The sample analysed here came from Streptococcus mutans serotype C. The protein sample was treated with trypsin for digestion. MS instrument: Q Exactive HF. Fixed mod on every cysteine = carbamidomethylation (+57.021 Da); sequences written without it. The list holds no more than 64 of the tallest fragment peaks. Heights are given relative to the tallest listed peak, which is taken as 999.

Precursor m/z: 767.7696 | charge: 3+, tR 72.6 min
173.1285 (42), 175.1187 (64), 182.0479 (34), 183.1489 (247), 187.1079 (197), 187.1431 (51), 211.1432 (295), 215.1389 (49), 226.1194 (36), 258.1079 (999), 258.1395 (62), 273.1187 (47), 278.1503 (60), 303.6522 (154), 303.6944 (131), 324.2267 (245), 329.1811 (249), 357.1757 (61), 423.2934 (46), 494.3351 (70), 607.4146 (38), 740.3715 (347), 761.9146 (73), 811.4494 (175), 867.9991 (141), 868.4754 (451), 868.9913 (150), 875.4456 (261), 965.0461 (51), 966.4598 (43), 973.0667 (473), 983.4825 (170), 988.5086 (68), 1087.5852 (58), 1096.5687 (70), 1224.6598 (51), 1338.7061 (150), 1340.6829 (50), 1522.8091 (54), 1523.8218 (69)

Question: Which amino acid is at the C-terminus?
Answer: R, that is, arginine.

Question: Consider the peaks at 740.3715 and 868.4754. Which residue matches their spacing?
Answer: Difference 128.1039, in line with lysine (K) (residue mass 128.0950).

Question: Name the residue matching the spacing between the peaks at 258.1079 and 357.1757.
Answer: Delta = 99.0678; match: valine (V) (residue mass 99.0684).

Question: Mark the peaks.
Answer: y1 175.1187, y7 740.3715, y8 868.4754, y9 983.4825, y10 1096.5687, y11 1224.6598, y12 1338.7061, y14 1522.8091, y14++ 761.9146, y15++ 811.4494, y16++ 867.9991, y18++ 973.0667, b3 258.1079, b4 357.1757, y9-NH3 966.4598, a4 329.1811, internal PI-CO 183.1489, internal PI 211.1432, internal PGA 226.1194, internal PII 324.2267, internal VPII 423.2934, internal PIIVA 494.3351, internal PIIVAI 607.4146, y14 isotope 1523.8218

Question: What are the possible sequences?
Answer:
  AADVPIIVAINKIDKPGANPER (confidence 99%)

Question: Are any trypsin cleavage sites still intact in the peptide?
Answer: Missed after K12; count 1.